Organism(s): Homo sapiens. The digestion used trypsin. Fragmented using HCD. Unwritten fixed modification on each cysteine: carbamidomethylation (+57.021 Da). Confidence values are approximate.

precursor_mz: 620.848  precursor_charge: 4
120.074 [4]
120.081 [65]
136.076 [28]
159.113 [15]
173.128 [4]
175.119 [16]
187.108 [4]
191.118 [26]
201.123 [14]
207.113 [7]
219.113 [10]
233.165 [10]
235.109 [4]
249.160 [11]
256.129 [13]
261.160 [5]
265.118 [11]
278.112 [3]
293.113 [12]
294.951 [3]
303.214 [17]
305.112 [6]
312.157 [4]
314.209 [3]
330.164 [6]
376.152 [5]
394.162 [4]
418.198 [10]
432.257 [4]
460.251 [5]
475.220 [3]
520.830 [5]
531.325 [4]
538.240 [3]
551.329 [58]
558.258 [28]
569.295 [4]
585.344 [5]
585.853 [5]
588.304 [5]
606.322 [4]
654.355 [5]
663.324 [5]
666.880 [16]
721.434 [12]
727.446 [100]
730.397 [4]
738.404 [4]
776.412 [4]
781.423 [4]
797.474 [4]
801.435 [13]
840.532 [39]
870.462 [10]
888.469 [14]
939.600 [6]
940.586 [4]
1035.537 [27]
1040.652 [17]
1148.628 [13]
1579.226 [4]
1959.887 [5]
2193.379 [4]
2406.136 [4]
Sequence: AFIRQNASFLYETVLPVVEKR [99%]
Formula: C115H182N30O31 | Share of listed intensity explained: 69% | Cleavages seen: 15 of 20 | Protein match: Exocyst complex component 8 (EXOC8, Q8IYI6) | Location: 672-692 | Species: Homo sapiens | Precursor neutral mass: 2479.363 Da
Peak assignments: 120.081 -> Imm-F | 136.076 -> Imm-Y | 173.128 -> int. TV-CO | 175.119 -> y1 | 191.118 -> a2 | 201.123 -> int. TV | 207.113 -> int. SF-CO | 219.113 -> b2 | 233.165 -> int. FI-CO | 235.109 -> int. SF | 261.160 -> int. FI | 265.118 -> int. YE-CO | 293.113 -> int. YE | 303.214 -> y2 | 312.157 -> int. ETV-H2O | 314.209 -> int. TVL | 330.164 -> int. ETV | 376.152 -> int. YET-H2O | 394.162 -> int. YET | 432.257 -> y3 | 520.830 -> y9 2+ | 531.325 -> y4 | 585.344 -> y10 2+ | 666.880 -> y11 2+ | 727.446 -> y6 | 730.397 -> b6 | 801.435 -> b7 | 840.532 -> y7 | 870.462 -> b8-H2O | 888.469 -> b8 | 939.600 -> y8 | 1035.537 -> b9 | 1040.652 -> y9 | 1148.628 -> b10